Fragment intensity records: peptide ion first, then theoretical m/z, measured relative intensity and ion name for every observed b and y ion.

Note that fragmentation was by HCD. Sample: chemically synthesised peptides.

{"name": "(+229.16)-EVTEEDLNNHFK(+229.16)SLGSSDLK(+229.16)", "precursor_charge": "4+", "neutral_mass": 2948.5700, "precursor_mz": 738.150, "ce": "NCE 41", "peakList": [[359.213, 480, "b1"], [376.276, 709, "y1"], [458.281, 350, "b2"], [489.360, 749, "y2"], [559.329, 330, "b3"], [604.387, 140, "y3"], [688.371, 400, "b4"], [691.419, 140, "y4"], [696.927, 230, "y9^2"], [705.839, 50, "b10^2"], [770.461, 390, "y10^2"], [778.451, 160, "y5"], [817.414, 230, "b5"], [835.472, 430, "y6"], [838.990, 60, "y11^2"], [932.441, 999, "b6"], [948.556, 70, "y7"], [1035.588, 120, "y8"], [1273.611, 70, "b9"]]}

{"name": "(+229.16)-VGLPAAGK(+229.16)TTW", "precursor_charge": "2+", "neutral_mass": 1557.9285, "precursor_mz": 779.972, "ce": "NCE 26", "peakList": [[329.239, 180, "b1"], [386.260, 80, "b2"], [499.344, 629, "b3"], [530.803, 50, "y8^2"], [576.879, 70, "b8^2"], [627.403, 110, "b9^2"], [667.434, 50, "b5"], [677.927, 200, "b10^2"], [821.472, 100, "y5"], [892.509, 70, "y6"], [963.546, 60, "y7"], [1060.599, 999, "y8"], [1173.683, 60, "y9"], [1230.704, 320, "y10"]]}

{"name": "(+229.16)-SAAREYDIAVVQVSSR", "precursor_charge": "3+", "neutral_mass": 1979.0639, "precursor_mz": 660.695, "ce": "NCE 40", "peakList": [[175.119, 562, "y1"], [262.151, 112, "y2"], [308.192, 175, "b4^2"], [317.202, 112, "b1"], [349.183, 150, "y3"], [372.714, 87, "b5^2"], [388.239, 162, "b2"], [448.251, 162, "y4"], [454.245, 62, "b6^2"], [459.276, 225, "b3"], [511.759, 999, "b7^2"], [568.301, 200, "b8^2"], [576.310, 262, "y5"], [603.819, 475, "b9^2"], [615.378, 12, "b4"], [653.354, 375, "b10^2"], [675.378, 387, "y6"], [702.888, 100, "b11^2"], [744.420, 12, "b5"], [766.917, 50, "b12^2"], [774.447, 237, "y7"], [845.484, 325, "y8"], [903.483, 87, "b15^2"], [907.484, 25, "b6"], [958.568, 425, "y9"], [1022.510, 100, "b7"], [1073.595, 87, "y10"], [1135.594, 37, "b8"], [1206.632, 87, "b9"], [1236.658, 50, "y11"], [1305.700, 37, "b10"], [1365.701, 37, "y12"], [1404.768, 12, "b11"]]}

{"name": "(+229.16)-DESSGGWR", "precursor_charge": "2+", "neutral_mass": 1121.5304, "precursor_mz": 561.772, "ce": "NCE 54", "peakList": [[175.119, 999, "y1"], [345.197, 769, "b1"], [361.198, 30, "y2"], [474.240, 440, "b2"], [475.241, 110, "y4"], [561.272, 190, "b3"], [562.273, 100, "y5"], [648.304, 120, "b4"], [649.305, 110, "y6"], [705.325, 130, "b5"], [762.347, 70, "b6"], [778.348, 80, "y7"]]}

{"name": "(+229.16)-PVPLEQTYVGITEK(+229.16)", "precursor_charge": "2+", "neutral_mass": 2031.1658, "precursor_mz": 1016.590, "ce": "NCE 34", "peakList": [[327.223, 30, "b1"], [376.276, 280, "y1"], [426.291, 999, "b2"], [505.318, 110, "y2"], [523.344, 10, "b3"], [606.366, 250, "y3"], [636.428, 90, "b4"], [719.450, 60, "y4"], [765.471, 150, "b5"], [776.472, 320, "y5"], [803.948, 20, "y12^2"], [875.540, 120, "y6"], [893.529, 80, "b6"], [994.577, 150, "b7"], [1038.603, 100, "y7"], [1139.651, 80, "y8"], [1157.640, 70, "b8"], [1256.709, 70, "b9"], [1267.710, 60, "y9"], [1313.730, 40, "b10"], [1396.752, 30, "y10"], [1426.814, 20, "b11"], [1606.889, 150, "y12"]]}

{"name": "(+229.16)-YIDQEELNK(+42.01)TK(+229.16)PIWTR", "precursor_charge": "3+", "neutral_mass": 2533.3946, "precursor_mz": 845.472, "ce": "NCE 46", "peakList": [[175.119, 569, "y1"], [276.167, 130, "y2"], [393.234, 999, "b1"], [462.246, 160, "y3"], [506.318, 340, "b2"], [515.324, 20, "y6^2"], [575.330, 30, "y4"], [621.345, 919, "b3"], [672.383, 320, "y5"], [749.403, 240, "b4"], [878.446, 220, "b5"], [1007.488, 180, "b6"], [1029.641, 30, "y6"], [1120.572, 40, "b7"], [1130.688, 30, "y7"], [1234.615, 30, "b8"], [1300.794, 10, "y8"], [1414.837, 20, "y9"]]}

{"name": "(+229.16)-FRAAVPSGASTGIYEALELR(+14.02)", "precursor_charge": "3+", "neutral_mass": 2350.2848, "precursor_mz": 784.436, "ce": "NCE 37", "peakList": [[189.135, 460, "y1"], [267.173, 50, "b2^2"], [302.219, 589, "y2"], [302.692, 30, "b3^2"], [338.211, 120, "b4^2"], [377.239, 30, "b1"], [387.745, 170, "b5^2"], [431.261, 120, "y3"], [436.271, 130, "b6^2"], [479.787, 120, "b7^2"], [508.298, 519, "b8^2"], [533.340, 30, "b2"], [543.817, 539, "b9^2"], [587.333, 609, "b10^2"], [615.382, 559, "y5"], [637.856, 270, "b11^2"], [666.367, 999, "b12^2"], [675.414, 90, "b4"], [722.909, 460, "b13^2"], [744.425, 559, "y6"], [774.482, 340, "b5"], [789.412, 30, "y15^2"], [804.441, 200, "b14^2"], [868.962, 220, "b15^2"], [904.481, 150, "b16^2"], [907.488, 979, "y7"], [958.567, 40, "b7"], [1015.589, 120, "b8"], [1020.572, 150, "y8"], [1025.544, 50, "b18^2"], [1077.594, 440, "y9"], [1086.626, 120, "b9"], [1173.658, 70, "b10"], [1178.642, 180, "y10"], [1265.674, 180, "y11"], [1331.727, 170, "b12"], [1336.711, 40, "y12"], [1393.732, 40, "y13"], [1444.811, 30, "b13"], [1480.764, 50, "y14"], [1577.817, 90, "y15"]]}

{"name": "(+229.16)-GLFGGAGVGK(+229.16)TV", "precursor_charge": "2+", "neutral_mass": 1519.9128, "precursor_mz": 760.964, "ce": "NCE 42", "peakList": [[287.192, 999, "b1"], [400.276, 979, "b2"], [547.344, 420, "b3"], [576.392, 210, "y3"], [604.366, 310, "b4"], [633.413, 629, "y4"], [651.900, 170, "b10^2"], [661.387, 729, "b5"], [702.424, 100, "b11^2"], [732.424, 400, "b6"], [789.446, 699, "b7"], [860.540, 330, "y7"], [888.514, 360, "b8"], [945.536, 110, "b9"], [974.583, 260, "y9"], [1121.652, 150, "y10"]]}

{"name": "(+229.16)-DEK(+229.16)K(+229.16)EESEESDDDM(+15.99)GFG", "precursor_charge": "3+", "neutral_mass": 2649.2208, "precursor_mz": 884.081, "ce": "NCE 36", "peakList": [[223.108, 282, "y2"], [345.197, 307, "b1"], [474.240, 77, "b2"], [594.881, 77, "b4^2"], [659.403, 179, "b5^2"], [723.924, 384, "b6^2"], [767.440, 77, "b7^2"], [831.498, 77, "b3"], [831.961, 282, "b8^2"], [896.483, 307, "b9^2"], [939.999, 103, "b10^2"], [997.512, 333, "b11^2"], [1055.026, 410, "b12^2"], [1112.539, 999, "b13^2"], [1214.568, 103, "b15^2"]]}

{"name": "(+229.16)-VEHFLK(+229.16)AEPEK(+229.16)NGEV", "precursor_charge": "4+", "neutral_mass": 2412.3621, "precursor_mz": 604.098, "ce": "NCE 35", "peakList": [[118.086, 110, "y1"], [298.174, 599, "b3^2"], [329.239, 80, "b1"], [371.708, 519, "b4^2"], [404.922, 719, "b6^3"], [428.250, 130, "b5^2"], [428.601, 659, "b7^3"], [458.281, 450, "b2"], [471.615, 999, "b8^3"], [501.277, 180, "y7^2"], [503.966, 100, "b9^3"], [546.980, 60, "b10^3"], [595.340, 879, "b3"], [606.879, 200, "b6^2"], [642.397, 110, "b7^2"], [666.066, 220, "b11^3"], [704.080, 80, "b12^3"], [706.919, 649, "b8^2"], [723.087, 160, "b13^3"], [742.409, 80, "b4"], [755.445, 80, "b9^2"], [766.102, 240, "b14^3"], [775.451, 150, "y5"], [779.946, 190, "y10^2"], [836.488, 180, "y11^2"], [904.494, 70, "y6"], [910.022, 60, "y12^2"], [1001.547, 470, "y7"], [1201.626, 50, "y9"]]}

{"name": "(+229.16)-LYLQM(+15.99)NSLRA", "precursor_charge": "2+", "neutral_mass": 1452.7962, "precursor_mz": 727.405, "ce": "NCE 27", "peakList": [[246.156, 120, "y2"], [343.254, 999, "b1"], [359.240, 90, "y3"], [506.318, 589, "b2"], [560.315, 100, "y5"], [619.402, 380, "b3"], [682.882, 729, "b9^2"], [707.350, 150, "y6"], [747.460, 490, "b4"], [835.409, 310, "y7"], [894.496, 150, "b5"], [948.493, 350, "y8"], [1008.539, 160, "b6"], [1095.571, 130, "b7"], [1111.556, 919, "y9"], [1208.655, 160, "b8"]]}

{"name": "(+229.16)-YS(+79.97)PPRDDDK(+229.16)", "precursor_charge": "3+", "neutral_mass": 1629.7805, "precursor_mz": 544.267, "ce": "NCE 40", "peakList": [[376.276, 460, "y1"], [393.234, 150, "b1"], [439.232, 50, "y5^2"], [487.759, 80, "y6^2"], [491.303, 250, "y2"], [536.285, 999, "y7^2"], [560.232, 40, "b2"], [606.330, 110, "y3"], [721.357, 150, "y4"]]}

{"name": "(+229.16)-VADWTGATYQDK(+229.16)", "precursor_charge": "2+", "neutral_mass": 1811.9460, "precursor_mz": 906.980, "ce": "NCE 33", "peakList": [[329.239, 341, "b1"], [376.276, 707, "y1"], [400.276, 195, "b2"], [491.303, 146, "y2"], [515.303, 999, "b3"], [619.361, 146, "y3"], [701.382, 146, "b4"], [782.425, 122, "y4"], [802.430, 146, "b5"], [859.451, 73, "b6"], [883.472, 146, "y5"], [930.488, 146, "b7"], [954.509, 73, "y6"], [1011.531, 195, "y7"], [1031.536, 97, "b8"], [1112.578, 146, "y8"], [1194.599, 24, "b9"], [1298.658, 219, "y9"], [1322.658, 24, "b10"], [1413.685, 73, "y10"], [1437.685, 97, "b11"], [1484.722, 146, "y11"]]}

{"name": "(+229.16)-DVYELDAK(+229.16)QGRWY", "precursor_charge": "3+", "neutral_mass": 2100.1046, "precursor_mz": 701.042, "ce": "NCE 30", "peakList": [[182.081, 40, "y1"], [345.197, 170, "b1"], [368.160, 50, "y2"], [444.266, 120, "b2"], [533.803, 30, "y6^2"], [569.322, 999, "y7^2"], [581.283, 30, "y4"], [607.329, 90, "b3"], [626.835, 30, "y8^2"], [683.377, 170, "y9^2"], [696.892, 110, "b8^2"], [709.342, 40, "y5"], [736.371, 180, "b4"], [760.922, 50, "b9^2"], [789.432, 30, "b10^2"], [829.430, 40, "y11^2"], [849.456, 30, "b5"], [878.965, 60, "y12^2"], [964.482, 310, "b6"]]}